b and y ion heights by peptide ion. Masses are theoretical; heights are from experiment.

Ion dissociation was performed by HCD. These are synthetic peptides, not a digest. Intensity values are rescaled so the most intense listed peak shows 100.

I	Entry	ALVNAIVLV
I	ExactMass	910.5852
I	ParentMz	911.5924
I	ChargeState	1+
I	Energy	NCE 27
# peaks
185.128 = 5 (b2)
231.170 = 3 (y2)
284.197 = 13 (b3)
330.239 = 2 (y3)
398.240 = 40 (b4)
469.277 = 100 (b5)
582.361 = 99 (b6)
681.429 = 60 (b7)
794.513 = 18 (b8)

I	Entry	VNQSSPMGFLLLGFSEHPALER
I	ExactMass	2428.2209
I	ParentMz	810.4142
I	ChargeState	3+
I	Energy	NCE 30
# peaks
175.119 = 15 (y1)
214.119 = 37 (b2)
304.162 = 6 (y2)
342.177 = 25 (b3)
361.701 = 2 (y6^2)
417.246 = 5 (y3)
429.209 = 8 (b4)
469.738 = 4 (y8^2)
488.283 = 2 (y4)
516.241 = 7 (b5)
543.272 = 5 (y9^2)
571.783 = 14 (y10^2)
585.336 = 65 (y5)
628.325 = 13 (y11^2)
684.867 = 13 (y12^2)
722.394 = 27 (y6)
741.409 = 13 (y13^2)
814.943 = 5 (y14^2)
843.454 = 28 (y15^2)
851.437 = 14 (y7)
908.974 = 10 (y16^2)
938.469 = 36 (y8)
957.501 = 91 (y17^2)
1001.017 = 28 (y18^2)
1044.533 = 28 (y19^2)
1063.541 = 1 (b20^2)
1085.537 = 24 (y9)
1108.562 = 6 (y20^2)
1142.559 = 100 (y10)
1165.583 = 2 (y21^2)
1255.643 = 54 (y11)
1368.727 = 28 (y12)
1481.811 = 12 (y13)
1685.901 = 4 (y15)

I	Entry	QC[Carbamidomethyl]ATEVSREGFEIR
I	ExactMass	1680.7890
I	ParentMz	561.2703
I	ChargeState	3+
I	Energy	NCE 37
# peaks
175.119 = 50 (y1)
288.203 = 100 (y2)
289.096 = 6 (b2)
360.134 = 2 (b3)
417.246 = 6 (y3)
453.743 = 5 (y7^2)
497.259 = 28 (y8^2)
546.793 = 54 (y9^2)
564.314 = 3 (y4)
611.315 = 47 (y10^2)
621.336 = 22 (y5)
661.839 = 67 (y11^2)
689.292 = 16 (b6)
697.357 = 97 (y12^2)
750.378 = 18 (y6)
754.346 = 1 (b13^2)
777.372 = 24 (y13^2)

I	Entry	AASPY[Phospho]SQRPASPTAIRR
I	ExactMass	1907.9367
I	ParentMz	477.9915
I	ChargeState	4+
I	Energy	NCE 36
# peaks
143.081 = 30 (b2)
175.119 = 30 (y1)
230.114 = 7 (b3)
258.174 = 1 (y4^2)
357.224 = 13 (y6^2)
375.560 = 1 (y10^3)
400.741 = 5 (y7^2)
418.246 = 2 (y11^3)
436.259 = 3 (y8^2)
444.304 = 1 (y3)
447.257 = 16 (y12^3)
484.785 = 29 (y9^2)
515.341 = 3 (y4)
528.266 = 45 (y13^3)
560.617 = 100 (y14^3)
562.836 = 2 (y10^2)
589.628 = 33 (y15^3)
616.389 = 1 (y5)
626.865 = 2 (y11^2)
670.381 = 10 (y12^2)
713.442 = 4 (y6)
791.896 = 11 (y13^2)
840.422 = 4 (y14^2)

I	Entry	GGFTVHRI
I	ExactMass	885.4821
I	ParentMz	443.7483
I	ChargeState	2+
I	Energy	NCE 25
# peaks
115.050 = 3 (b2)
132.102 = 4 (y1)
262.119 = 22 (b3)
262.669 = 6 (y4^2)
288.203 = 26 (y2)
313.193 = 45 (y5^2)
363.166 = 26 (b4)
378.201 = 34 (b7^2)
386.727 = 50 (y6^2)
415.238 = 20 (y7^2)
425.262 = 100 (y3)
462.235 = 4 (b5)
524.330 = 66 (y4)
599.294 = 8 (b6)
625.378 = 69 (y5)
772.446 = 4 (y6)

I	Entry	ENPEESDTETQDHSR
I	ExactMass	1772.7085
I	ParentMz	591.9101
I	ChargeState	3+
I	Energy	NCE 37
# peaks
175.119 = 17 (y1)
200.109 = 14 (y3^2)
244.093 = 21 (b2)
257.622 = 6 (y4^2)
262.151 = 33 (y2)
321.651 = 5 (y5^2)
372.175 = 29 (y6^2)
399.210 = 100 (y3)
436.696 = 8 (y7^2)
487.220 = 20 (y8^2)
514.237 = 55 (y4)
544.734 = 10 (y9^2)
588.250 = 25 (y10^2)
642.295 = 45 (y5)
652.771 = 17 (y11^2)
717.292 = 9 (y12^2)
743.343 = 86 (y6)
765.819 = 22 (y13^2)
872.386 = 38 (y7)
973.433 = 36 (y8)
1088.460 = 22 (y9)
1175.492 = 29 (y10)
1304.535 = 21 (y11)
1433.578 = 11 (y12)

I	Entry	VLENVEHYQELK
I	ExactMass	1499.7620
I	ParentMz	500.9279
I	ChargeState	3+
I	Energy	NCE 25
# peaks
147.113 = 4 (y1)
213.160 = 16 (b2)
260.197 = 7 (y2)
409.214 = 1 (y6^2)
473.735 = 1 (y7^2)
517.298 = 1 (y4)
523.269 = 3 (y8^2)
580.291 = 14 (y9^2)
644.812 = 100 (y10^2)
680.361 = 4 (y5)
701.354 = 64 (y11^2)
817.420 = 4 (y6)
946.463 = 4 (y7)
1045.531 = 1 (y8)

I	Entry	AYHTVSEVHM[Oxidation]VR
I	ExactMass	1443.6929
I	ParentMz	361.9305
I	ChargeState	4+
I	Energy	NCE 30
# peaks
175.119 = 65 (y1)
235.108 = 6 (b2)
274.187 = 31 (y2)
279.644 = 85 (y4^2)
329.179 = 62 (y5^2)
372.167 = 24 (b3)
393.700 = 3 (y6^2)
404.205 = 61 (y10^3)
421.223 = 66 (y3)
437.216 = 89 (y7^2)
458.559 = 12 (y11^3)
473.214 = 11 (b4)
486.750 = 18 (y8^2)
537.274 = 34 (y9^2)
558.282 = 100 (y4)
605.803 = 3 (y10^2)
657.350 = 34 (y5)
786.393 = 16 (y6)
873.425 = 50 (y7)